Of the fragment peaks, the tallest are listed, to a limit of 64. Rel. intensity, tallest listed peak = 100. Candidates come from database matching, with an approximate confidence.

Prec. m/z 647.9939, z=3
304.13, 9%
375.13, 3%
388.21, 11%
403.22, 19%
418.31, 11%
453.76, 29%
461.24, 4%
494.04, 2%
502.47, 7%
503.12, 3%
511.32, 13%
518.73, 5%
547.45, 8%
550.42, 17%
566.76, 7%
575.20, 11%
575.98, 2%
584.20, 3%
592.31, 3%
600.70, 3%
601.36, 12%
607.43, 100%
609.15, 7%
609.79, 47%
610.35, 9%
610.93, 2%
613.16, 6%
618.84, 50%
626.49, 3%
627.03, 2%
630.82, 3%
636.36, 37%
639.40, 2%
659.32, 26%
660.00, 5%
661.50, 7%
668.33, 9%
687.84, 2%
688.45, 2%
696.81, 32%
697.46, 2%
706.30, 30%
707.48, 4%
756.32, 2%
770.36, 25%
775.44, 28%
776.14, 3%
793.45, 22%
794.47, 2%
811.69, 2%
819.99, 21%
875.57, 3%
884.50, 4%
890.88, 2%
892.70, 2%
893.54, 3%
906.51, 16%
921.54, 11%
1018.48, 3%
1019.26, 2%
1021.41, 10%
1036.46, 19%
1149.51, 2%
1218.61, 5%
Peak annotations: y2 at 304.13; y3 at 403.22; y4 at 550.42; y5 at 607.43; y6 at 706.30; y7 at 793.45; y8 at 921.54; y8^2+ at 461.24; y9 at 1036.46; y9^2+ at 518.73; y10^2+ at 584.20; b1 at 418.31; b2 at 547.45; b3 at 661.50; b4 at 775.44; b5 at 906.51; b5^2+ at 453.76; b6 at 1021.41; b6^2+ at 511.32; b8^2+ at 618.84; b9^2+ at 668.33; b10^2+ at 696.81; b11^2+ at 770.36; b12^2+ at 819.99; b13^2+ at 884.50; y9-H2O at 1018.48; b8-H2O at 1218.61; b8-H2O^2+ at 609.79; b9-H2O^2+ at 659.32; b10-H2O^2+ at 687.84; b13-H2O^2+ at 875.57; y7-H2O^2+ or b4^2+ at 388.21; b7^2+ or y10-H2O^2+ at 575.20; y6 iso1 at 707.48; y7 iso1 at 794.47
Putative peptide: [TMTpro]-IENNMDQSVGFVER (99%)
Chemical formula: C76[13C]7H133N21[15N]2O28S; Calculated monoisotopic mass: 1940.9587 Da; Matched intensity: 81%

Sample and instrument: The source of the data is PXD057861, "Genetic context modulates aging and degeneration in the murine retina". Origin (species): Mus musculus. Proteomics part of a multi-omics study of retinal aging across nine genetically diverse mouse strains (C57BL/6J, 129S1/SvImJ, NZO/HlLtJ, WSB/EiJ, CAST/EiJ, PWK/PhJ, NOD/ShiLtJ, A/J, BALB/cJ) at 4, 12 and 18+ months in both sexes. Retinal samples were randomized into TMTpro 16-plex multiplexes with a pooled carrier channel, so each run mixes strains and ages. Half retinas extracted in methanol:acetonitrile:water, protein pellets resolubilized, reduced, alkylated, trypsin digested, C18 cleaned, TMTpro 16-plex labelled with pooled carrier; nanoLC 180 min on Orbitrap Eclipse with FAIMS, SPS MS3 real-time search, positive mode. Experimental condition: material: retina; mixed conditions: nine mouse strains at 4, 12 and 18 months, both sexes, plus pooled carrier channel. The protease used was trypsin. Data were collected with CID fragmentation on Orbitrap Eclipse. The fragment scans are low resolution (about ±0.5 m/z).